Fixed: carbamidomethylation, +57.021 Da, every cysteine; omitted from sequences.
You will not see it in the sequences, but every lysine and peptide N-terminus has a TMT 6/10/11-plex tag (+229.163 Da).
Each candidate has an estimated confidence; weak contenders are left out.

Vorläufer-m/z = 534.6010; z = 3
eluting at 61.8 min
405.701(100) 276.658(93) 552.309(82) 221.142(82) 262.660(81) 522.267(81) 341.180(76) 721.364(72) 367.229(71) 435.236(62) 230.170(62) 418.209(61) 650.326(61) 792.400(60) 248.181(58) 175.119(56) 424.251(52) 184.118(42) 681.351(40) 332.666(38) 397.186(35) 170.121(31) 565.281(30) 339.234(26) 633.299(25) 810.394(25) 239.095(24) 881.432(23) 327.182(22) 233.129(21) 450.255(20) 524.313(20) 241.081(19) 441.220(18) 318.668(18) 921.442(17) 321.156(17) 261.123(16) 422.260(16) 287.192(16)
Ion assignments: 175.119 y1 +R | 435.236 y3 +PY | 522.267 y4 +S | 650.326 y5 +Q | 721.364 y6 +A | 792.400 y7 +A | 921.442 y8 +E | 367.229 b1 +H | 184.118 b1++ | 424.251 b2 +G | 552.309 b3 +Q | 276.658 b3++ | 681.351 b4 +E | 341.180 b4++ | 810.394 b5 +E | 405.701 b5++ | 881.432 b6 +A | 441.220 b6++ | 321.156 y2-NH3 | 418.209 y3-NH3 | 633.299 y5-NH3 | 332.666 b4-NH3++ | 397.186 b5-NH3++ | 339.234 a1 | 524.313 a3 | 233.129 int. PY-CO | 261.123 int. PY | 230.170 cleaved tag
Plausible peptides:
#1 HGQEEAAQSPYR, 0.99
Mods: only the fixed ones
Chemical formula: C65[13C]4H105N20[15N]O23
Share of listed intensity explained: 76%
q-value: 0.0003
Protein: F-box only protein 6 (FBXO6, Q9NRD1)
Residues: 276-287
Measured neutral mass: 1600.781 Da
Order not fixed by the main ion series: P10-Y11

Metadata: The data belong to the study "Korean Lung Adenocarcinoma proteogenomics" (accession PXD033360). The sample was prepared from Homo sapiens. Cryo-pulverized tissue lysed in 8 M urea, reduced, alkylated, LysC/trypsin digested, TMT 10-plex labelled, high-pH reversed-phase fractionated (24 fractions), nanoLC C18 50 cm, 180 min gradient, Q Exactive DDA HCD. Proteins were proteolysed with trypsin. Fragmentation was carried out by HCD, with Q Exactive as the instrument.